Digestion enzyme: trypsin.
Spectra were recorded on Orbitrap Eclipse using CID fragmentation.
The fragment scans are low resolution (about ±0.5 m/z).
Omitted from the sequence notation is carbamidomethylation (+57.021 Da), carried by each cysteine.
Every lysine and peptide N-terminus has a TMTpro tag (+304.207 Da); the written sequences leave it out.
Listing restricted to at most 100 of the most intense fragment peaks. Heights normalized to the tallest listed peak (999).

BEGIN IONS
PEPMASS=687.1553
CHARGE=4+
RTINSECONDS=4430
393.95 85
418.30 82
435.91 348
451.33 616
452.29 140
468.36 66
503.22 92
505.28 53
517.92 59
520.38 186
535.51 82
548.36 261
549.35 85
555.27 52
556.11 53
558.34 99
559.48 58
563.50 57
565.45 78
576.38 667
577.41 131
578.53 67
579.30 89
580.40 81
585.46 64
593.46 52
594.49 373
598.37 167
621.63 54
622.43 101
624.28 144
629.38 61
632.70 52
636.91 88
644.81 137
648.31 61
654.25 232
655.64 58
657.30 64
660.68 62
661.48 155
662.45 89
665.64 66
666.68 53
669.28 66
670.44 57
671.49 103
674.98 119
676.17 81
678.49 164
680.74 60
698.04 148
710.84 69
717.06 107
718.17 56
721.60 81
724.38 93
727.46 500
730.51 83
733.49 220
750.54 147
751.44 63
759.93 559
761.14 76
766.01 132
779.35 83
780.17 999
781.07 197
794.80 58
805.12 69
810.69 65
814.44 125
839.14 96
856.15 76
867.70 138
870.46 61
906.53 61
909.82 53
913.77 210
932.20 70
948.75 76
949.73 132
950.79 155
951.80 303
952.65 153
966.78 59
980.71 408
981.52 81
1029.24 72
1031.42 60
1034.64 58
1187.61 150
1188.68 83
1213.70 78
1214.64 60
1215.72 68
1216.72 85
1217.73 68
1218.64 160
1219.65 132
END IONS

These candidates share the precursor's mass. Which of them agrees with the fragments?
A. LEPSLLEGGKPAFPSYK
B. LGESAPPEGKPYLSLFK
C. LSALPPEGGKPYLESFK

Candidate C. Compare the matched b and y ions: 5 for A, 6 for B and 23 for C.

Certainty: high, 99%
Assigned peaks:
- b1, 418.30
- y1, 451.33
- y1 iso1, 452.29
- b2, 505.28
- b8^2, 535.51
- a3, 548.36
- b3-H2O, 558.34
- b3, 576.38
- b3 iso1, 577.41
- y7^2, 594.49
- y2, 598.37
- y12^3, 654.25
- b4-H2O, 671.49
- y14^3, 724.38
- b10^2, 780.17
- y8^2, 810.69
- y4, 814.44
- y9^2, 839.14
- y10^2, 867.70
- y11^2, 932.20
- b13^2, 966.78
- y12^2, 980.71
- y13^2, 1029.24
- y7, 1187.61
- y7 iso1, 1188.68